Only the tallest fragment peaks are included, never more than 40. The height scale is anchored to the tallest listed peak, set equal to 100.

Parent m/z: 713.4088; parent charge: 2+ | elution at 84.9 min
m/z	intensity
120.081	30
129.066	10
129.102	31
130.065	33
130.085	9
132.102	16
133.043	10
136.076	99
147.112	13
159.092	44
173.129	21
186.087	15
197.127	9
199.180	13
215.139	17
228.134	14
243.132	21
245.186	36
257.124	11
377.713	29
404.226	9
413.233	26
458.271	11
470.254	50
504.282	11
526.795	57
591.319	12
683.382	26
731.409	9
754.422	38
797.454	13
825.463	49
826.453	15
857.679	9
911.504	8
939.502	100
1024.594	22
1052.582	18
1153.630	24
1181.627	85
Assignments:
* 129.066 = int(GA)
* 132.102 = y1
* 173.129 = a2
* 186.087 = int(AN)
* 215.139 = int(LE-CO)
* 228.134 = int(NL)
* 243.132 = int(LE)
* 245.186 = y2
* 257.124 = int(AAN)
* 377.713 = b8^2
* 404.226 = b9-H2O^2
* 413.233 = b9^2
* 458.271 = b4
* 470.254 = b10^2
* 526.795 = b11^2
* 591.319 = b12^2
* 683.382 = b7
* 754.422 = b8
* 825.463 = b9
* 911.504 = a10
* 939.502 = b10
* 1024.594 = a11
* 1052.582 = b11
* 1153.630 = a12
* 1181.627 = b12
Call: TVRTPGAAANLELI (0.99)
Modified residues: none
Protein: Alpha-1B-glycoprotein (A1BG, P04217)
Organism: Homo sapiens
Specificity: one end was not made by the enzyme

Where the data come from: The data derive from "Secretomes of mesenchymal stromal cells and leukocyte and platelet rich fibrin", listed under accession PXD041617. Material from Homo sapiens was analysed. Sample details: material: L-PRF conditioned medium; extract: conditioned medium, 3 kDa ultrafiltration. The protease here was trypsin. The mass spectrometer used was LTQ Orbitrap Elite, with HCD as the fragmentation method.